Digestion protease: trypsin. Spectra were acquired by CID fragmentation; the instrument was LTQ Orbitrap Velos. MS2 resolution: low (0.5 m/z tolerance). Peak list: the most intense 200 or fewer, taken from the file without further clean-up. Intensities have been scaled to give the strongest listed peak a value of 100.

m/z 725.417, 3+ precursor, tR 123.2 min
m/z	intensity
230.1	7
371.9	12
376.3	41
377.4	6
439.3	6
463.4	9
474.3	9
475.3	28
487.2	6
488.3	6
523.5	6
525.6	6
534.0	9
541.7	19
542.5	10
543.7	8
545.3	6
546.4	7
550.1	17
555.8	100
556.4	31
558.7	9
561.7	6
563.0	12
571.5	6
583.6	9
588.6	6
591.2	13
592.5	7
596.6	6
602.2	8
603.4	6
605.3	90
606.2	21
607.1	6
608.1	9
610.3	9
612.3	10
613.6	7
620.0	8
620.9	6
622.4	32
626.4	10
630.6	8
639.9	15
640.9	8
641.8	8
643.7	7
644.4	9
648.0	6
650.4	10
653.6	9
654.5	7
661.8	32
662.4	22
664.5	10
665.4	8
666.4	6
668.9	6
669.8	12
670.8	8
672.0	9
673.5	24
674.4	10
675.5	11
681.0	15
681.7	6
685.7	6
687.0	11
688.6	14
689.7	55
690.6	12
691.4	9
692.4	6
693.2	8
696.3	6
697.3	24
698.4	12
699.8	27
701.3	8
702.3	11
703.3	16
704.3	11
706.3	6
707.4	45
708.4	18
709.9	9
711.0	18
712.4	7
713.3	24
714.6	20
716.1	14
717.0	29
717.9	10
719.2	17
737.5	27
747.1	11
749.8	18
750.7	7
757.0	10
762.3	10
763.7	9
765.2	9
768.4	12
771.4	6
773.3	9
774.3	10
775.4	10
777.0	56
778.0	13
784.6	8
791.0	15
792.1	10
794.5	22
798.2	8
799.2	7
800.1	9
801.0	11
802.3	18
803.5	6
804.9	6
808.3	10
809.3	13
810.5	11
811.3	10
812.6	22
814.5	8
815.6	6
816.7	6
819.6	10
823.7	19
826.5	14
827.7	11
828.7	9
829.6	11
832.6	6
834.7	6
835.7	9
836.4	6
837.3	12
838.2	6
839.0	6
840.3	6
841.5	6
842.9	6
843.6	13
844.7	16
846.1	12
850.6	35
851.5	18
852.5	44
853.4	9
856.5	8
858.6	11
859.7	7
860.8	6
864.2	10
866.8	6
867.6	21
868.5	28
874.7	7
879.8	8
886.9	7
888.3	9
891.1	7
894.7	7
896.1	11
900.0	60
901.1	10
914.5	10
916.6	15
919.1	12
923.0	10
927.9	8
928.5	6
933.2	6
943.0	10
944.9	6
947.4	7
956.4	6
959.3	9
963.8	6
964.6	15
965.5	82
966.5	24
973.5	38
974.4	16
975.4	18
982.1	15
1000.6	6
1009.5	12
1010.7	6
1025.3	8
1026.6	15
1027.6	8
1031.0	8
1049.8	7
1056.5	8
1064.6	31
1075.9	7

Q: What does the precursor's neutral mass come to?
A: Take the m/z, subtract 1.00728, multiply what remains by 3, and you get 2173.229 Da.

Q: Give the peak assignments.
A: y1 = 376.3 | y2 = 475.3 | y3 = 622.4 | y4 = 737.5 | y5 = 852.5 | y6 = 965.5 | y7 = 1064.6 | y12(2+) = 844.7 | b5 = 713.3 | b6 = 826.5 | b7 = 973.5 | b8(2+) = 555.8 | b9(2+) = 605.3 | b10(2+) = 661.8 | b12(2+) = 777.0 | b13(2+) = 850.6 | b14(2+) = 900.0 | y1 M+1 = 377.4 | y5 M+1 = 853.4 | y6 M+1 = 966.5 | b7 M+1 = 974.4

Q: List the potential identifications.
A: [TMT6plex]-AVSPELFHVIDDFVK[TMT6plex]
Confidence: 99%

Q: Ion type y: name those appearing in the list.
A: y1, y2, y3, y4, y5, y6, y7 and y12.

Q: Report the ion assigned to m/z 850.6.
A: m/z 850.6, ion b13(2+), the first 13 residues (AVSPELFHVIDDF), charge 2+.